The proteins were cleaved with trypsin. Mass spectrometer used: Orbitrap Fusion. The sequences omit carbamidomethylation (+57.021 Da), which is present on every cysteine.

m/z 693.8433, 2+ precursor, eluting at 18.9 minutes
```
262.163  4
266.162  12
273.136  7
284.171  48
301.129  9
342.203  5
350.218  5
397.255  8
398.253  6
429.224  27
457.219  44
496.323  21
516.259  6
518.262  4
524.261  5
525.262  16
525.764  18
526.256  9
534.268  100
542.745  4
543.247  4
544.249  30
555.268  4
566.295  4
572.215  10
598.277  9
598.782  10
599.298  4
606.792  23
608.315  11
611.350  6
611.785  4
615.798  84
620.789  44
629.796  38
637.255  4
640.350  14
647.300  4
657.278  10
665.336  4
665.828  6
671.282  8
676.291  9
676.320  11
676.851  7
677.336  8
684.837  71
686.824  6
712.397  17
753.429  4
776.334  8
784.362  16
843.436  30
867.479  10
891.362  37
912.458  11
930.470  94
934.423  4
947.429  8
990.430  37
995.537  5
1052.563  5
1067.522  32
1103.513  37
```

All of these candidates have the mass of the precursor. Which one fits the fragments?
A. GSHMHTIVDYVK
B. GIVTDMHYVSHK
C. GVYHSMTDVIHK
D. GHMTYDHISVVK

Result: C, GVYHSMTDVIHK. Per candidate, the matched b and y ions number 3 for A, 4 for B, 18 for C and 2 for D.

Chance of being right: 0.99
Peak annotations: y2+ 284.171, y3+ 397.255, y4+ 496.323, y5+ 611.350, y6+ 712.397, y7+ 843.436, y8+ 930.470, y9+ 1067.522, y9++ 534.268, y10++ 615.798, y11++ 665.336, b4+ 457.219, b5+ 544.249, b7+ 776.334, b8+ 891.362, b9+ 990.430, b10+ 1103.513, b11++ 620.789, y2-H2O+ 266.162, y8-H2O+ 912.458, y9-H2O++ 525.262, y10-H2O++ 606.792, b6-H2O+ 657.278, b11-H2O++ 611.785, a4+ 429.224, a5+ 516.259, parent-H2O++ 684.837, YH-CO internal 273.136, YH internal 301.129, VIH internal 350.218, y9-H2O++ isotope 525.764